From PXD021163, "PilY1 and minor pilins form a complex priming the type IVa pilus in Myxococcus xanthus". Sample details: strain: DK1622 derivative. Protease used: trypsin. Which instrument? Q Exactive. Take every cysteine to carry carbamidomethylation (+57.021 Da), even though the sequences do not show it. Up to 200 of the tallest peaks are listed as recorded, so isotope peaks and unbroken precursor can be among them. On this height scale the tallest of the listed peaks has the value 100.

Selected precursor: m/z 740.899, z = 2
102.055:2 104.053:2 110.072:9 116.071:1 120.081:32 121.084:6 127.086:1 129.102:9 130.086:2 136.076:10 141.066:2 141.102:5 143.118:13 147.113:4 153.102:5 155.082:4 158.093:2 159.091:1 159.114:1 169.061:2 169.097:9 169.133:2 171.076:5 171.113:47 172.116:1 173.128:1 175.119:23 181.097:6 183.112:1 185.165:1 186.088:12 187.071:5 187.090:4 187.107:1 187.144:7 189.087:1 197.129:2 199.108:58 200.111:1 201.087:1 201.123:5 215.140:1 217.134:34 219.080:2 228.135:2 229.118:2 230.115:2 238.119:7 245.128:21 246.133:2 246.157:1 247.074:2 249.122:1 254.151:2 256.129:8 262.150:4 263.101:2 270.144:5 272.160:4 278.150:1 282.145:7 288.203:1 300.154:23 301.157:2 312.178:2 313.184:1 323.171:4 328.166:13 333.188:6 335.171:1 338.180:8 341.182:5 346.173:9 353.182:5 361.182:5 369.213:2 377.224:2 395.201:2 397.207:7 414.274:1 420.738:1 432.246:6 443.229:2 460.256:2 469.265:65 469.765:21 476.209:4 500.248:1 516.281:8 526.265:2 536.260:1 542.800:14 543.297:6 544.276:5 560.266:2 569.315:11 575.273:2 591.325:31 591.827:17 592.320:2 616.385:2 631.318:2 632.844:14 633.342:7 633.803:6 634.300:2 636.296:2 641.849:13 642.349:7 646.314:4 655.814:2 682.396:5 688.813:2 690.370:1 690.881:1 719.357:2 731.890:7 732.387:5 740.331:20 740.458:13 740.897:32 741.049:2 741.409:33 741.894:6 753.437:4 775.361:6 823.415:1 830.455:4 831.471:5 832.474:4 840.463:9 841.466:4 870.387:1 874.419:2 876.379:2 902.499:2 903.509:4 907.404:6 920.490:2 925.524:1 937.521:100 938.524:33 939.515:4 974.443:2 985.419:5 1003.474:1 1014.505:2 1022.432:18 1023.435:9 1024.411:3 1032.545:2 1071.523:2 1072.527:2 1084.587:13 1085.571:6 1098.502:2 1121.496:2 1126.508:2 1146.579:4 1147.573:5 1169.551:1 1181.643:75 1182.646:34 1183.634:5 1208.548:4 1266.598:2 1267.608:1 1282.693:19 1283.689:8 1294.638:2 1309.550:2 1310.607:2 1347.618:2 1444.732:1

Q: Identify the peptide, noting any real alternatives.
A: TPTPFPSALHVASR, 99%

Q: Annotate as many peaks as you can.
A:
* 110.072 = Imm-H
* 120.081 = Imm-F
* 121.084 = Imm-F 13C
* 158.093 = y1-NH3
* 171.113 = a2
* 172.116 = a2 13C
* 175.119 = y1
* 181.097 = b2-H2O
* 199.108 = b2
* 200.111 = b2 13C
* 217.134 = int PF-CO
* 238.119 = int PSA-H2O
* 245.128 = int PF
* 246.133 = int PF 13C
* 256.129 = int PSA
* 262.150 = y2
* 272.160 = a3
* 282.145 = b3-H2O
* 300.154 = b3
* 301.157 = b3 13C
* 328.166 = int TPF-H2O
* 333.188 = y3
* 346.173 = int TPF
* 369.213 = a4
* 377.224 = y7++
* 395.201 = int HVAS
* 397.207 = b4
* 420.738 = y8++
* 443.229 = int PTPF
* 460.256 = y9-H2O++
* 469.265 = y9++
* 469.765 = y9++ 13C
* 500.248 = int PFPSA
* 516.281 = a5
* 526.265 = b5-H2O
* 542.800 = y10++
* 543.297 = y10++ 13C
* 544.276 = b5
* 569.315 = y5
* 591.325 = y11++
* 591.827 = y11++ 13C
* 632.844 = y12-H2O++
* 633.342 = y12-H2O++ 13C
* 641.849 = y12++
* 642.349 = y12++ 13C
* 682.396 = y6
* 690.370 = y13++
* 731.890 = precursor-H2O++
* 732.387 = precursor-H2O++ 13C
* 740.897 = precursor++
* 753.437 = y7
* 840.463 = y8
* 841.466 = y8 13C
* 920.490 = y9-NH3
* 937.521 = y9
* 938.524 = y9 13C
* 1084.587 = y10
* 1181.643 = y11
* 1182.646 = y11 13C
* 1282.693 = y12
* 1283.689 = y12 13C

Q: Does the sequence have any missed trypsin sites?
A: Missed sites: 0.

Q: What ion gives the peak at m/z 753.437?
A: The peak at m/z 753.437 comes from y7, that is, the last 7 residues (ALHVASR), charge 1+.

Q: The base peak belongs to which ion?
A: The peak at m/z 937.521 belongs to y9, i.e. the last 9 residues (PSALHVASR), charge 1+.

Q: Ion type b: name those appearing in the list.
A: b2, b3, b4 and b5.